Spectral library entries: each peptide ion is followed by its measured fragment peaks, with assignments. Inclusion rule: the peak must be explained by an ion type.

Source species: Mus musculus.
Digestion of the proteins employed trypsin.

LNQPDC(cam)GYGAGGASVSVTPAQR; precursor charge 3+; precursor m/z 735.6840
101.071; 11.0 <imm. Q>
129.064; 3.8 <int. GA>
136.076; 10.1 <imm. Y>
159.113; 12.9 <int. SV-CO>
175.119; 11.2 <y1>
187.107; 9.3 <int. SV>
228.134; 9.8 <b2>
236.134; 4.7 <y4++>
286.148; 2.6 <y2-NH3>
339.164; 2.6 <b3-NH3>
356.192; 15.3 <b3>
374.211; 2.9 <y3>
454.241; 8.3 <y4-NH3>
471.267; 38.8 <y4>
572.315; 45.6 <y5>
671.383; 29.3 <y6>
758.414; 100.0 <y7>
857.483; 15.7 <y8>
944.518; 22.7 <y9>
948.392; 8.1 <b8>
988.376; 3.4 <b9-NH3>
1005.404; 7.7 <b9>
1076.445; 7.1 <b10>
1129.602; 6.4 <y12>
1330.553; 5.6 <b14-H2O>
1331.525; 3.4 <b14-NH3>
Estimated confidence: almost certain